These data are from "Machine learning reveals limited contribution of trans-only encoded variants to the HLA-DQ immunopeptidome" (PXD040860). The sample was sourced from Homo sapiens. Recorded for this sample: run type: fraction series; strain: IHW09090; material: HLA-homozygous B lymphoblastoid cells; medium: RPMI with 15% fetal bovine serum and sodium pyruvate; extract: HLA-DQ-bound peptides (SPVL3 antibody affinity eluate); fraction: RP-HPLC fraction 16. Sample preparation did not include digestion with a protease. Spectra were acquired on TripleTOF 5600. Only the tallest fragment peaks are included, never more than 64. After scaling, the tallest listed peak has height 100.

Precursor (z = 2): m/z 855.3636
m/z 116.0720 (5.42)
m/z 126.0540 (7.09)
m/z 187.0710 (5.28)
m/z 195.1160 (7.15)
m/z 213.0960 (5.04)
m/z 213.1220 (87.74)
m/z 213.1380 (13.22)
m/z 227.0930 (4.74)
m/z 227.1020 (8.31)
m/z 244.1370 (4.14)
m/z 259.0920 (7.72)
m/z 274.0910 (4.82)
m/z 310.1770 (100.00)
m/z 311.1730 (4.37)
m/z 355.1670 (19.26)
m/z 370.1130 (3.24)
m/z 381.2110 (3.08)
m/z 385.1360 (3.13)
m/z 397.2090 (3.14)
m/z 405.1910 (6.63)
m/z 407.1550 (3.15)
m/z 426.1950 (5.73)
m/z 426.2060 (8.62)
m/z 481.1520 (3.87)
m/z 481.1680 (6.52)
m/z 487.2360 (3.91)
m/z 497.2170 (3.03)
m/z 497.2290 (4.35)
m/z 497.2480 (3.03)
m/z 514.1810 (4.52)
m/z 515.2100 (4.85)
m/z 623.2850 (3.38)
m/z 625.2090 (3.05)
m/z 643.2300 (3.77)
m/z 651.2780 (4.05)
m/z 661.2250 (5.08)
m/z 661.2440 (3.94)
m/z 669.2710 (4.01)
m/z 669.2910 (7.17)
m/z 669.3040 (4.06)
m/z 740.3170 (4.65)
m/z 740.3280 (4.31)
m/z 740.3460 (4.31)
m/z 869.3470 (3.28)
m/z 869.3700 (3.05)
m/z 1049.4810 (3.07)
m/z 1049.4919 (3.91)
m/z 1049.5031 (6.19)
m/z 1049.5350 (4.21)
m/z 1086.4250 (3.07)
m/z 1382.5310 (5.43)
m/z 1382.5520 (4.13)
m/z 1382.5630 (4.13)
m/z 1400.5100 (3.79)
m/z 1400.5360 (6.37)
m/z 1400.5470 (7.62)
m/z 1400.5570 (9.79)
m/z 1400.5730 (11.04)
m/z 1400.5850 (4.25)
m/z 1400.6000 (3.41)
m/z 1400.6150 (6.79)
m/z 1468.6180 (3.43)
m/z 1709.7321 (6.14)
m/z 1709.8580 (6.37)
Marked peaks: [(116.0720, "y1"), (187.0710, "int(GE)"), (213.1220, "y2"), (227.1020, "int(EP)"), (259.0920, "b2"), (310.1770, "y3"), (381.2110, "y4"), (514.1810, "b5-H2O"), (643.2300, "b6-H2O"), (661.2250, "b6"), (1049.4919, "y11"), (1086.4250, "b10"), (1382.5310, "b14-H2O"), (1400.5470, "b14")]
Match: EEESGEPEQAAGDAPPP
Confidence: good, 90%
Modifications: none
Monoisotopic mass: 1708.7064 Da
Explained intensity: 49%
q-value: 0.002
Species: Homo sapiens
Observed mass: 1708.713 Da
Stretches of unproven order: E3-E6, P7-A10, A11-D13